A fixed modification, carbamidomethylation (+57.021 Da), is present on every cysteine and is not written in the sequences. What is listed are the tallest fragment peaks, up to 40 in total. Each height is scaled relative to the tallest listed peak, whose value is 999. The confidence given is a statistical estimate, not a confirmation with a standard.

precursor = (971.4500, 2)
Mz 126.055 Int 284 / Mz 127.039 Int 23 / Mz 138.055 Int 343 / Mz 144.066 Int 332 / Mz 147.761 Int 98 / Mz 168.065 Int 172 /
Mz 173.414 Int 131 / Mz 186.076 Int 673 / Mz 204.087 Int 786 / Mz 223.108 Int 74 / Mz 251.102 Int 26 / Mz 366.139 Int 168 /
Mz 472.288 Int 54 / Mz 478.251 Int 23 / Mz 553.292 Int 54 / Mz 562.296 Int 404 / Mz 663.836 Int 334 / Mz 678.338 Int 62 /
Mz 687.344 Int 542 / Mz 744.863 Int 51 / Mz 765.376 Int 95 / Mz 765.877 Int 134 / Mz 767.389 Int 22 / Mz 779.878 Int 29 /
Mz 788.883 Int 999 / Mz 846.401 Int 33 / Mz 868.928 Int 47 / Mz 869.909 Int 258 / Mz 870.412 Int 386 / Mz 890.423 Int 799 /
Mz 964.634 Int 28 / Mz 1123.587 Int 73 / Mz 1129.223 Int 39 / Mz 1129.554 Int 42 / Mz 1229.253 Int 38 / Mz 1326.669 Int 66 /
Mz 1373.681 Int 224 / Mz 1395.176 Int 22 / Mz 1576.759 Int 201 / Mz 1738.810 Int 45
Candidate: no confident match
Neutral mass: 1940.885 Da

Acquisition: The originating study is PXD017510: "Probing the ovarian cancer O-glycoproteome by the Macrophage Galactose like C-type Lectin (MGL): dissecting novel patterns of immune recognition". The sample analysed here came from Homo sapiens. Sample details: strain: OVCAR-3; material: secretome (conditioned culture medium); genotype: COSMC knockout (SimpleCell); medium: RPMI 1640 with 10% fetal calf serum; health: ovarian cancer; extract: VVA lectin weak affinity chromatography Tn-glycopeptide enrichment. Proteins were digested with trypsin. Instrument: Orbitrap Fusion (fragmentation by HCD).